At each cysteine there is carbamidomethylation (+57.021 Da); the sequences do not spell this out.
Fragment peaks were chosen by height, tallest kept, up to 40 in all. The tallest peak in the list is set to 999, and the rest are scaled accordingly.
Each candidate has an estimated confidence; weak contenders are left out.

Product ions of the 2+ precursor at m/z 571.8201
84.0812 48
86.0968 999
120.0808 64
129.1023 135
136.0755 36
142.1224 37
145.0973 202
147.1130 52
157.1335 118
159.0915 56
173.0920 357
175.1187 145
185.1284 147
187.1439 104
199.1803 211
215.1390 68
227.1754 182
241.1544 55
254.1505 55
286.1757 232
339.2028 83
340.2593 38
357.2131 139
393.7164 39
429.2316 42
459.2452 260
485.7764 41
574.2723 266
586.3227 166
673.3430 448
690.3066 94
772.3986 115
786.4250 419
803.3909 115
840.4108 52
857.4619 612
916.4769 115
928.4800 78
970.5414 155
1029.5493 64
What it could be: {"TAIALVDFHR": "99%"}
Modifications: none | Monoisotopic mass: 1141.6244 Da | Precursor error: +1.1 ppm | Protein match: Protein phosphatase methylesterase 1 (SMACR_00231, A0A8S9A1D1) | Species: Sordaria macrospora | Neutral mass: 1141.626 Da | Stretches of unproven order: T1-A2, F8-H9
Identified fragments: [(86.0968, "imm L/I"), (857.4619, "y7"), (673.3430, "y5"), (786.4250, "y6"), (173.0920, "b2"), (574.2723, "y4"), (459.2452, "y3"), (286.1757, "b3"), (145.0973, "a2"), (970.5414, "y8"), (185.1284, "int AI"), (175.1187, "y1"), (357.2131, "b4"), (157.1335, "int AI-CO"), (339.2028, "b4-H2O"), (120.0808, "imm F"), (429.2316, "y7^2+"), (485.7764, "y8^2+"), (393.7164, "y6^2+")]
Probable second peptide in the scan: LLLLNDQDAK/2 at m/z 571.82, with y1 147.1130, b2 227.1754, b3 340.2593, y6 690.3066, y7 803.3909, y8 916.4769, y9 1029.5493

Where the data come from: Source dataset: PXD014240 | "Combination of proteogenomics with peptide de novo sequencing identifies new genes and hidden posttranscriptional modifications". Organism(s): Sordaria macrospora. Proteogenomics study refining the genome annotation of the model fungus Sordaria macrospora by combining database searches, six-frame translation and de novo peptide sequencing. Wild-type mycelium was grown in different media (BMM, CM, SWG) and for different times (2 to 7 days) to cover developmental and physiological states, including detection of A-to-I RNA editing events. Sample details: strain: R19027 (wild type); genotype: wild type; genome: PRJNA391581; material: mycelium; time: 7 days; medium: BMM liquid medium; method: trypsin digestion, pH 8. enzyme=trypsin.